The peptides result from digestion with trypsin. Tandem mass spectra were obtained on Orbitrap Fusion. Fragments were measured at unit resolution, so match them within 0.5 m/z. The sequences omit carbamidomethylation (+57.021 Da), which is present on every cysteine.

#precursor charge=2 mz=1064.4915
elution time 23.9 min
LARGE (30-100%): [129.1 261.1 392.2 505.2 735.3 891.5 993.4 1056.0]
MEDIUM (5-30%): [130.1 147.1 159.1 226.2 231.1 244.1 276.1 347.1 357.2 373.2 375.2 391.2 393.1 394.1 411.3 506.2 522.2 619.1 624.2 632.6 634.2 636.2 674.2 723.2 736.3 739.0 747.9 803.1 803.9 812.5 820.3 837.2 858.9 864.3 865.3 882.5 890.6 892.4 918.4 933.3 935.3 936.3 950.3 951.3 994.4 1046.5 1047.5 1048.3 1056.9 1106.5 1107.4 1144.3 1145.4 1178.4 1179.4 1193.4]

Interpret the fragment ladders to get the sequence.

The 2+ precursor ion, m/z 1064.4915, has neutral mass 2126.968 Da.

The y series goes from the C-terminus, and its starting value is water plus a proton (19.018):
y1 147.1: +128.1 = K/Q
y2 261.1: +114.0 = N
y3 392.2: +131.1 = M
y4 505.2: +113.0 = L/I
y5 634.2: +129.0 = E
y6 735.3: +101.1 = T
y7 864.3: +129.0 = E
y8 935.3: +71.0 = A
y10 1178.4: +243.1 = possibly D + K/Q, or E + N, or G + W, or R + S (order not shown)
From the end of the y ladder to the whole peptide (MH+): 949.6 = unidentified residues

b fragments, read from the N-terminus, starting with one proton (1.007):
b2 276.1: +275.1 = possibly C(+57.02) + D, or F + K/Q, or K/Q + M(+15.99) (order not shown)
b3 391.2: +115.1 = D
b4 522.2: +131.0 = M
b5 636.2: +114.0 = N
b6 723.2: +87.0 = S
b7 837.2: +114.0 = N
b8 950.3: +113.1 = L/I
b10 1193.4: +243.1 = possibly D + K/Q, or E + N, or G + W, or R + S (order not shown)

Partial sequence: [275.1 Da]DMNSNL[243.1 Da]AETELMN(K/Q). L is written for L/I.

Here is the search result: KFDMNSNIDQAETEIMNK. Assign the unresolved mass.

KF accounts for the 275.1 gap (calc. 275.163).
DQ accounts for the 243.1 gap (calc. 243.086).
Total: 2126.961 Da calculated, 2126.968 Da from the precursor.

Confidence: 99%
Fragment assignments: 147.1 = y1; 261.1 = y2; 392.2 = y3; 505.2 = y4; 634.2 = y5; 735.3 = y6; 864.3 = y7; 935.3 = y8; 1178.4 = y10; 276.1 = b2; 391.2 = b3; 522.2 = b4; 636.2 = b5; 723.2 = b6; 837.2 = b7; 950.3 = b8; 1193.4 = b10; 747.9 = b13++; 129.1 = y1-H2O; 918.4 = y8-NH3; 373.2 = b3-H2O; 619.1 = b5-NH3; 820.3 = b7-NH3; 933.3 = b8-NH3; 1047.5 = b9-H2O; 393.1 = y3 isotope; 506.2 = y4 isotope; 736.3 = y6 isotope; 865.3 = y7 isotope; 936.3 = y8 isotope; 951.3 = b8 isotope; 1179.4 = y10 isotope